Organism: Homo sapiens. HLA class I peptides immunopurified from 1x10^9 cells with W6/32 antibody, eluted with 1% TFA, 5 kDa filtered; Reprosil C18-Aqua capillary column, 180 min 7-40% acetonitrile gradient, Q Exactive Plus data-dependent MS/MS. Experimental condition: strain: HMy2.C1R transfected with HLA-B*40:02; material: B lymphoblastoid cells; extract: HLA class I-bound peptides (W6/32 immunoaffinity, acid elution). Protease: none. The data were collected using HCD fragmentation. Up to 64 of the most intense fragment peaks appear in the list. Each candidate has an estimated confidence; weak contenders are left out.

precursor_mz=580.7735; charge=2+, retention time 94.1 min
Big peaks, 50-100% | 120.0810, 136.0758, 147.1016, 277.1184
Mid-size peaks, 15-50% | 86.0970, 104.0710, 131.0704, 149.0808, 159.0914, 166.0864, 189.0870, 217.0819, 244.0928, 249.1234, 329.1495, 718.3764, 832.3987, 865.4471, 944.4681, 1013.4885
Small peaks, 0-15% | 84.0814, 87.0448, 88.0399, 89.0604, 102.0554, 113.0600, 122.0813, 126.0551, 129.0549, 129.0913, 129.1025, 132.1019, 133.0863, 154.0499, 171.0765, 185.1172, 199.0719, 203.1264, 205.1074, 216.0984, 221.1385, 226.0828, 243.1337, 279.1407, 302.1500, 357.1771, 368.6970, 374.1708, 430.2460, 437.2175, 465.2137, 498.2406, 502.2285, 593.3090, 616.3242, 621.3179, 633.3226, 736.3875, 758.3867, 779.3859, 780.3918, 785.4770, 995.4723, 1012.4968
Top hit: SEWKGPFYF, probability 0.99
PTMs: none
Chemical formula: C59H73N11O14
Calculated monoisotopic mass: 1159.5338 Da
Precursor mass error: -1.2 ppm
Backbone bonds with an ion: 4 of 8
Taxon: Homo sapiens
Observed mass: 1159.532 Da
Peaks accounted for: K-NH3 immonium (84.08) | E immonium (102.06) | F immonium (120.08) | Y immonium (136.08) | W immonium (159.09) | y1 (166.09) | a2 (189.09) | b2-H2O (199.07) | b2 (217.08) | GPF internal (302.15) | y2 (329.15) | KGPF internal (430.25) | GPFY internal (465.21) | y6 (758.39) | b7 (832.40) | y7 (944.47)